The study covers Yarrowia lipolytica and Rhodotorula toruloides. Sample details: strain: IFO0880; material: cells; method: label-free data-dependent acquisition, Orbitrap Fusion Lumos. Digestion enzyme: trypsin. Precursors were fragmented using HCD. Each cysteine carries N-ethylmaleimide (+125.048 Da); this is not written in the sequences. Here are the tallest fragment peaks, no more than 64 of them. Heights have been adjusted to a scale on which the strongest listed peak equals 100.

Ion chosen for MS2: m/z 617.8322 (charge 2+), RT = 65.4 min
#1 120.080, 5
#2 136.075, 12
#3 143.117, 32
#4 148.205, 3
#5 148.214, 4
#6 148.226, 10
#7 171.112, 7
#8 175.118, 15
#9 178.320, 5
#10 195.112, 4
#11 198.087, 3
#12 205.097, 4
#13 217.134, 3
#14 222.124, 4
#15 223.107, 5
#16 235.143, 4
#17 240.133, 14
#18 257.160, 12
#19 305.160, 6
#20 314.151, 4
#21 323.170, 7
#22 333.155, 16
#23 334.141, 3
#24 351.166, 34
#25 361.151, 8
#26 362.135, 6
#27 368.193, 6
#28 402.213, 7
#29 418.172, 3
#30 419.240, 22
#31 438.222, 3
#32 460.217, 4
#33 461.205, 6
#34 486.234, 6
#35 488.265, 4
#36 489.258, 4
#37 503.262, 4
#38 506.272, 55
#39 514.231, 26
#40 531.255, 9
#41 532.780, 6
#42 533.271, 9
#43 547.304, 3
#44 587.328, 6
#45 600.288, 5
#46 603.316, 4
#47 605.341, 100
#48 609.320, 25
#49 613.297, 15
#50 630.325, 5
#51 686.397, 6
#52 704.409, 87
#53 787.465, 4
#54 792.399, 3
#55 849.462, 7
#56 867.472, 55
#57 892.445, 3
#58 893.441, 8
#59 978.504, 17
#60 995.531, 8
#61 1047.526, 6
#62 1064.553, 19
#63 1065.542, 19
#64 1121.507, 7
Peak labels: 120.08 imm. F, 136.08 imm. Y, 143.12 a2, 171.11 b2, 175.12 y1, 198.09 internal S[-18.0106]Q, 222.12 b3-H2O, 240.13 b3, 305.16 y2-NH3, 351.17 b4-NH3, 361.15 internal S[-18.0106]QY, 368.19 b4, 402.21 y3-NH3, 419.24 y3, 460.22 internal S[-18.0106]QYV, 488.27 y4-H2O, 503.26 a5, 506.27 y4, 514.23 b5-NH3, 531.26 b5, 532.78 y9++, 587.33 y5-H2O, 605.34 y5, 609.32 p-NH3++, 613.30 b6-NH3, 630.33 b6, 686.40 y6-H2O, 704.41 y6, 849.46 y7-H2O, 867.47 y7, 978.50 y8-NH3, 995.53 y8, 1047.53 y9-NH3, 1064.55 y9
Leading candidate: GIS[-18.0106]QYVVSPFR (0.90)
PTMs: dehydration on S3; Formula: C58H87N15O15; Theoretical neutral mass: 1233.6506 Da; Explained intensity: 78%; Backbone bonds with an ion: 8 of 10; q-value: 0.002